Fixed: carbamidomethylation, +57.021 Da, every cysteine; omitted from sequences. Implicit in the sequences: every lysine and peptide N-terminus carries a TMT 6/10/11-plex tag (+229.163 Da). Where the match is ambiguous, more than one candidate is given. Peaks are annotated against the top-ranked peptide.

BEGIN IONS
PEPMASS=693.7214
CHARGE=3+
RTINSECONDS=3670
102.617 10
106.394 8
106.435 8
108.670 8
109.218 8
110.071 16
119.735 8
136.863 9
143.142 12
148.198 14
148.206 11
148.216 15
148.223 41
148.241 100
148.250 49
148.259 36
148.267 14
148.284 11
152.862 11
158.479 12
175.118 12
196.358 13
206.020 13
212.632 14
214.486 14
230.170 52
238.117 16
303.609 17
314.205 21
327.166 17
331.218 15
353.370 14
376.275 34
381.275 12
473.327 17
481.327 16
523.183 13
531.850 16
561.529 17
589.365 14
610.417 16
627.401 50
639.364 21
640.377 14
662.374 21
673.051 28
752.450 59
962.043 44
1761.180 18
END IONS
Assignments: y1 (376.275) | y2 (473.327) | y4 (627.401) | y4²⁺ (314.205) | b1 (331.218) | b4 (639.364) | b5 (752.450) | internal PSAA (327.166) | tag ion (230.170)
Peptide call: TPPNIPSAAAESSPGPK - probable
Modifications: only the fixed ones; Matched intensity: 28%; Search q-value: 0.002; Source protein: Deoxynucleoside triphosphate triphosphohydrolase SAMHD1 (SAMHD1, M3WHZ0); Residues the ladder does not order: P2-N4, P6-S13, P14-G15

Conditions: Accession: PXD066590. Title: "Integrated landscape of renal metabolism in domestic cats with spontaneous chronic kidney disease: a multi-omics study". organism=Felis catus. Conditions of this sample: material: kidney medulla. The enzyme used for digestion was trypsin. Data were collected on Orbitrap Fusion Lumos.